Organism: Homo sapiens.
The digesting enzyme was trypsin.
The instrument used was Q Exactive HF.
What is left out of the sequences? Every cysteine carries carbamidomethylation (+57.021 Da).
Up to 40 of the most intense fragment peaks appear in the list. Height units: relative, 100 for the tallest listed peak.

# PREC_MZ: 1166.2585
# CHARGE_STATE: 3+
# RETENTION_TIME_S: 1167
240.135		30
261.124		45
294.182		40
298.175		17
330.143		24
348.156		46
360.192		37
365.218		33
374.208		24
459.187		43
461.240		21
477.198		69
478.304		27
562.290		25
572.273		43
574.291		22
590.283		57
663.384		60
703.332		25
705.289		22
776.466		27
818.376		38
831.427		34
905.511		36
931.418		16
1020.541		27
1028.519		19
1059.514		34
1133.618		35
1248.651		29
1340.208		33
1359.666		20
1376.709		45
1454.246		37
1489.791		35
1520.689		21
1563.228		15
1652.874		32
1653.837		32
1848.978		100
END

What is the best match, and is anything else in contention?
IPYSEPMPLSFEEKPVYIQDLDEIGQLAFK (99%)

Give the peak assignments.
261.124 [internal-PY]; 294.182 [y2]; 298.175 [internal-PLS]; 330.143 [internal-PYS-H2O]; 348.156 [internal-PYS]; 360.192 [internal-PVY]; 365.218 [y3]; 374.208 [b3]; 461.240 [b4]; 477.198 [internal-PYSE]; 478.304 [y4]; 562.290 [a5]; 572.273 [b5-H2O]; 574.291 [internal-PLSFE]; 590.283 [b5]; 663.384 [y6]; 703.332 [internal-PLSFEE]; 705.289 [internal-PYSEPM]; 776.466 [y7]; 818.376 [b7]; 905.511 [y8]; 1020.541 [y9]; 1028.519 [b9]; 1133.618 [y10]; 1248.651 [y11]; 1340.208 [y23²⁺]; 1376.709 [y12]; 1454.246 [y25²⁺]; 1489.791 [y13]; 1520.689 [b13]; 1848.978 [y16]

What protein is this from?
Activating signal cointegrator 1 complex subunit 3 (ASCC3, Q8N3C0), residues 443 to 472.

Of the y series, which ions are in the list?
y2, y3, y4, y6, y7, y8, y9, y10, y11, y12, y13, y16, y23 and y25.

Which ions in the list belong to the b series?
b3, b4, b5, b7, b9 and b13.

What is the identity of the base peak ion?
m/z 1848.978, ion y16, the last 16 residues (PVYIQDLDEIGQLAFK), charge 1+.